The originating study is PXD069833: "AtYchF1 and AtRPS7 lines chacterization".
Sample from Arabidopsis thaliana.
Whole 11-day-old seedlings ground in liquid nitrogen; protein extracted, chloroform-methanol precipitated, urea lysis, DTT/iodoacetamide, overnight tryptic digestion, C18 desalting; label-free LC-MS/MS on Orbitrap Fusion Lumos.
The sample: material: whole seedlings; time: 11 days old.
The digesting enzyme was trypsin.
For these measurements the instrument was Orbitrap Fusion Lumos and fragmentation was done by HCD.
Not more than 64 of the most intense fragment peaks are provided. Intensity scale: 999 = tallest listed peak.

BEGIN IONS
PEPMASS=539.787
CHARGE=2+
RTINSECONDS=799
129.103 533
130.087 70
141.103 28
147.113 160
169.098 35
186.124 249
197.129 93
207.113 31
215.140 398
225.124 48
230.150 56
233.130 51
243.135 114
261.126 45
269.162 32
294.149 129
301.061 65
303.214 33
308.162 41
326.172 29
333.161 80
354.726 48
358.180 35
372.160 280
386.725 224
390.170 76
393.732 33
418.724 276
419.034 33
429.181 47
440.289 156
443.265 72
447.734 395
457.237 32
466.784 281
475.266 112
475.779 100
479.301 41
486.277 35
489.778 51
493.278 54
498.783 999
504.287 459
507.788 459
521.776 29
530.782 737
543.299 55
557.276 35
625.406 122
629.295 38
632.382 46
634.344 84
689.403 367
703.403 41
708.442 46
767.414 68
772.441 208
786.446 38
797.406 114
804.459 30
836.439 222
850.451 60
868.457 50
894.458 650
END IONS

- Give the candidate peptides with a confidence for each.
  ELM[Oxidation]GKPLM[Oxidation]K (99%)

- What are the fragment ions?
  129.103 (y1-H2O), 130.087 (y1-NH3), 147.113 (y1), 215.140 (a2), 225.124 (b2-H2O), 230.150 (y2-CH4SO), 243.135 (b2), 294.149 (y2), 326.172 (b3-CH4SO), 333.161 (internal-M[Oxidation]GK), 358.180 (internal-PLM[Oxidation]), 372.160 (b3-H2O), 386.725 (y7-CH4SO++), 390.170 (b3), 418.724 (y7++), 429.181 (b4-H2O), 440.289 (y4-CH4SO), 443.265 (y8-CH4SO++), 475.266 (y8++), 486.277 (y4-H2O), 504.287 (y4), 507.788 (precursor-CH4SO++), 530.782 (precursor-H2O++), 557.276 (b5-H2O), 625.406 (y6-CH4SO), 632.382 (y5), 689.403 (y6), 767.414 (b7-H2O), 772.441 (y7-CH4SO), 836.439 (y7), 868.457 (b8-CH4SO)

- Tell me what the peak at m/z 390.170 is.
  m/z: 390.170 | Ion: b3 | Description: the first 3 residues (ELM), charge 1+

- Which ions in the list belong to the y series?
  y1, y2, y4, y5, y6, y7 and y8.

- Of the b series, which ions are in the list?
  b2 and b3.

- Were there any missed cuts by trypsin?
  There are none.